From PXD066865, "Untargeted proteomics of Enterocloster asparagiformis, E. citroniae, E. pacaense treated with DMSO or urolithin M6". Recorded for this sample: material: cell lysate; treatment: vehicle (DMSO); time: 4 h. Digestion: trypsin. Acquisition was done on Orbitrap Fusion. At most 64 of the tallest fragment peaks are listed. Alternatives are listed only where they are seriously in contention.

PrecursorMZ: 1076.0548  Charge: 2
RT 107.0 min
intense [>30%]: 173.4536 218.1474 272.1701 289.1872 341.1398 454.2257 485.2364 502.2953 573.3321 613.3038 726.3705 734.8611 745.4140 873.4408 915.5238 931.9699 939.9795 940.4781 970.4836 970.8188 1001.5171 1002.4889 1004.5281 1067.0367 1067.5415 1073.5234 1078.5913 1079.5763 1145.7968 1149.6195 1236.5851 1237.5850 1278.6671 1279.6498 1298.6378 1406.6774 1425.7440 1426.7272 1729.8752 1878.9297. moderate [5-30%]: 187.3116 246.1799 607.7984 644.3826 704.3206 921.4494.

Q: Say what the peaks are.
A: [(218.1474, "y2 +AK"), (289.1872, "y3 +A"), (502.2953, "y5 +NV"), (573.3321, "y6 +A"), (644.3826, "y7 +A"), (745.4140, "y8 +T"), (915.5238, "y10 +GL"), (1078.5913, "y11 +Y"), (1149.6195, "y12 +A"), (1278.6671, "y13 +E"), (1425.7440, "y14 +F"), (1878.9297, "y18"), (939.9795, "y18 2+"), (485.2364, "b5"), (613.3038, "b6 +Q"), (726.3705, "b7 +L"), (873.4408, "b8 +F"), (1002.4889, "b9 +E"), (1073.5234, "b10 +A"), (1236.5851, "b11 +Y"), (1406.6774, "b13 +GL"), (931.9699, "b18 2+"), (1067.0367, "p-H2O 2+"), (1067.5415, "p-NH3 2+"), (454.2257, "int PDQL"), (940.4781, "y18 2+ isotope"), (1237.5850, "b11 isotope")]

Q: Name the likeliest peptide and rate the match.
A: SGKPDQLFEAYGLTAANVAAK - 99%

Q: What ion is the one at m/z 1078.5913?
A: The signal at m/z 1078.5913 corresponds to y11, namely the last 11 residues (YGLTAANVAAK), charge 1+.

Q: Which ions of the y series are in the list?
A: y2, y3, y5, y6, y7, y8, y10, y11, y12, y13, y14 and y18.